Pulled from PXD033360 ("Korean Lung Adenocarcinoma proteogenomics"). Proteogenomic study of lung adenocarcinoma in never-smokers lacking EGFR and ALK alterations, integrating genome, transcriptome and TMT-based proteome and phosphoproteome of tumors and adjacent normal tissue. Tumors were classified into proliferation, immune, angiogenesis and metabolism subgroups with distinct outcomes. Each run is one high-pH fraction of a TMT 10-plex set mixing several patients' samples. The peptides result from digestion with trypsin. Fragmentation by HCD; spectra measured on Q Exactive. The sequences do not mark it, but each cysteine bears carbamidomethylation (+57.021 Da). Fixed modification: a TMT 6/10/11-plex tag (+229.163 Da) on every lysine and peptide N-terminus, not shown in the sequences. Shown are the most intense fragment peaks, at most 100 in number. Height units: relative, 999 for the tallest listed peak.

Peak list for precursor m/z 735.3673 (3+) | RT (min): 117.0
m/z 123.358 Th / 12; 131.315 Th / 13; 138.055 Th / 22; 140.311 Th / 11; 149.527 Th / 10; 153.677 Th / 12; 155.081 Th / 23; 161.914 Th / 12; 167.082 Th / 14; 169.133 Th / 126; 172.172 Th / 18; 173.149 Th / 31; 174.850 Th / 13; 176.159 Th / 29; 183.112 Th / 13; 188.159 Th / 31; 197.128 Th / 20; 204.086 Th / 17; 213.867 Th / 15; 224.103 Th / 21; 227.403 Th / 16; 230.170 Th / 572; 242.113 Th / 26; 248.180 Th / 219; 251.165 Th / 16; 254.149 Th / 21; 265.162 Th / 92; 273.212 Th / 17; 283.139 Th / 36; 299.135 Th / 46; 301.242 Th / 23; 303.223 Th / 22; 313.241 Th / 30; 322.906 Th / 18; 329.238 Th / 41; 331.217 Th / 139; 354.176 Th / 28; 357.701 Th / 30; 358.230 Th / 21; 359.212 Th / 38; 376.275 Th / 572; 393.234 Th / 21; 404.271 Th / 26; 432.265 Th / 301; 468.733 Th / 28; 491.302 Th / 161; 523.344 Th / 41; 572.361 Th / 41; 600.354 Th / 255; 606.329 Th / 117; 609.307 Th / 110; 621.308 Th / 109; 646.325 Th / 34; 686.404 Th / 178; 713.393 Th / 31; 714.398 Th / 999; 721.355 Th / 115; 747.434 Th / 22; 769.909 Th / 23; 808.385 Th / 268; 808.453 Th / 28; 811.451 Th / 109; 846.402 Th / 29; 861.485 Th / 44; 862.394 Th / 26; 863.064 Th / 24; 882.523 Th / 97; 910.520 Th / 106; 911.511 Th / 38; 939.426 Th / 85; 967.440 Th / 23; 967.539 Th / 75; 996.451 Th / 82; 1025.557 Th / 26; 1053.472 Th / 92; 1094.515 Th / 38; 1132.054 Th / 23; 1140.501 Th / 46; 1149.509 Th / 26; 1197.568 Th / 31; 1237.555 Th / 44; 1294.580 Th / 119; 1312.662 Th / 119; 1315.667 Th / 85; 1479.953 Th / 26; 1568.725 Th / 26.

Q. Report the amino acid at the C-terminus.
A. Lysine, i.e. K.

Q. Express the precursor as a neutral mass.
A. Take the m/z, subtract 1.00728, multiply what remains by 3, and you get 2203.080 Da.

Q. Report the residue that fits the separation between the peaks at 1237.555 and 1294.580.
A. Taking the difference yields 57.025, in agreement with glycine (G), residue mass 57.021.

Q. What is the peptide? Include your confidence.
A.
1. TTPANPVGPSGGMSDDDK (99%)

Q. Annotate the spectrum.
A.
* 155.081 = internal GP
* 169.133 = internal PV-CO
* 197.128 = internal PV
* 224.103 = internal GPS-H2O
* 230.170 = whole tag
* 242.113 = internal GPS
* 254.149 = internal PVG
* 283.139 = internal PAN
* 299.135 = internal GPSG
* 303.223 = a1
* 331.217 = b1
* 376.275 = y1
* 404.271 = a2
* 432.265 = b2
* 491.302 = y2
* 572.361 = a4
* 600.354 = b4
* 606.329 = y3
* 686.404 = a5
* 714.398 = b5
* 721.355 = y4
* 808.385 = y5
* 811.451 = b6
* 882.523 = a7
* 910.520 = b7
* 939.426 = y6
* 967.539 = b8
* 996.451 = y7
* 1053.472 = y8
* 1140.501 = y9
* 1237.555 = y10
* 1294.580 = y11

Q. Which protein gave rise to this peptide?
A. Conserved oligomeric Golgi complex subunit 2 (COG2, Q14746), residues 673 to 690.